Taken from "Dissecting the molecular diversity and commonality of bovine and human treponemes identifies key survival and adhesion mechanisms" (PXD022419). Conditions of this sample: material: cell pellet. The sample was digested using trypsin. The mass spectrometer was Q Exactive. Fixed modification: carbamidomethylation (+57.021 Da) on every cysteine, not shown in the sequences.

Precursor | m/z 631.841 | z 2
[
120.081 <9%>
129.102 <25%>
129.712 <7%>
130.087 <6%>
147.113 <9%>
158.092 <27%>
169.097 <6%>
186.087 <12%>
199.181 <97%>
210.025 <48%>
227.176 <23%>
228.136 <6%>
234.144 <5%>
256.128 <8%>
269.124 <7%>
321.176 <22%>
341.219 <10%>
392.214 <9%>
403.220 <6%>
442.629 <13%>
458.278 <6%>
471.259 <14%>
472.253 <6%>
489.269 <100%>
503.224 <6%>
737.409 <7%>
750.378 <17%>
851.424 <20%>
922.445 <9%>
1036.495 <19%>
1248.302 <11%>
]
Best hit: LINATGGFPASSK, probability 0.99
Calculated mass: 1261.6667 Da
Explained intensity: 78%
Cleavages seen: 9 of 12
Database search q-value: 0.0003
Precursor neutral mass: 1261.667 Da
Peak annotations:
120.081 imm F
129.102 y1-18
130.087 y1-17
147.113 y1
158.092 int. NA-28
169.097 int. PA
186.087 int. NA
199.181 a2
227.176 b2
228.136 int. IN
234.144 y2
256.128 int. PAS
321.176 y3
341.219 b3
392.214 y4
471.259 y5-18
489.269 y5
750.378 y8
851.424 y9
1036.495 y11